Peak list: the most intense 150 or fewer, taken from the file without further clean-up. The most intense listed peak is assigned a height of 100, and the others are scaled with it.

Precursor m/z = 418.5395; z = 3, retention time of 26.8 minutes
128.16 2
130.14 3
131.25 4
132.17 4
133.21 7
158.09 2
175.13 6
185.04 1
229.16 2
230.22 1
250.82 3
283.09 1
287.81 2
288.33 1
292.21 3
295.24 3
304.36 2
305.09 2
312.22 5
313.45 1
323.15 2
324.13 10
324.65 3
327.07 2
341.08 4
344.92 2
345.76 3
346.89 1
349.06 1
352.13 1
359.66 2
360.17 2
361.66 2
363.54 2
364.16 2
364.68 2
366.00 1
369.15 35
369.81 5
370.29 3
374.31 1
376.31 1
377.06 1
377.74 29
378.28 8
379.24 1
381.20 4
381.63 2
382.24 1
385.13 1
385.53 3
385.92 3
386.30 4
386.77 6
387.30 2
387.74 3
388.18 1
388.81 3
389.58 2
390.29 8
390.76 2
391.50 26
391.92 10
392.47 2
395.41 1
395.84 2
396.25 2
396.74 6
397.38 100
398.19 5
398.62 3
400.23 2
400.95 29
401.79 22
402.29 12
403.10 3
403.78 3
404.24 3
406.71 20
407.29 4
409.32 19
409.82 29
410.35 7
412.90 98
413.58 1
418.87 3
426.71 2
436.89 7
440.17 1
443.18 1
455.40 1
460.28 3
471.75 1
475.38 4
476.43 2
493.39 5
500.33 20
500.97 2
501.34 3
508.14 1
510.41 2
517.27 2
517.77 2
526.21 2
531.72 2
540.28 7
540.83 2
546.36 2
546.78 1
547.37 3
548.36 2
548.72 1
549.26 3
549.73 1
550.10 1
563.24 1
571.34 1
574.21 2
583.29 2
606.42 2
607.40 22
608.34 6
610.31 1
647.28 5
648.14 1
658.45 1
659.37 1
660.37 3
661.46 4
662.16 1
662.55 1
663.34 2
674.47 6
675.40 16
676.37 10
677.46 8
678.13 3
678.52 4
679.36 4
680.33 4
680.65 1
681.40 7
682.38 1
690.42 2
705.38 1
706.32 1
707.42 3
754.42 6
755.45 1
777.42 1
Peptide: [+304.2071]-STNM[+15.9949]MGHR
Estimated confidence: 99%
Formula: C43[13C]7H85N15[15N]2O16S2 | Monoisotopic mass: 1252.5977 Da | Explained intensity: 29% | From protein: Translocation protein SEC62 (SEC62, Q99442) | Protein positions: 36-43 | Organism: Homo sapiens | Observed mass: 1252.597 Da | Order taken from the database: S1-T2
Fragment ions:
  175.13 y1
  312.22 y2
  324.13 y5^2
  369.15 y3
  377.74 b4^2
  412.90 precursor-18^3
  493.39 b2
  500.33 y4
  607.40 b3
  608.34 b3 M+1
  647.28 y5
  648.14 y5 M+1
  754.42 b4
  755.45 b4 M+1

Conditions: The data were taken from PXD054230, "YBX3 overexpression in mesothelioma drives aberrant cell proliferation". Sample source (organism): Homo sapiens. The study examines changes in RNA-binding proteins in malignant pleural mesothelioma using orthogonal organic phase separation (OOPS). Interfaces (RNA-bound proteins) and inputs (total proteome) of three patient-derived mesothelioma cell lines and healthy primary control cells grown under standard conditions were TMT-multiplexed and analysed, with each deposited result covering all cell lines. The sample: material: cultured cells; extract: OOPS interface (RNA-bound proteins); mixed conditions: mesothelioma patient-derived cell lines 7T, 8T, 13T and healthy primary control cells. The protease here was trypsin. The mass spectrometer used was Orbitrap Fusion Lumos, with CID as the fragmentation method. Fragment m/z values are accurate only to about 0.5.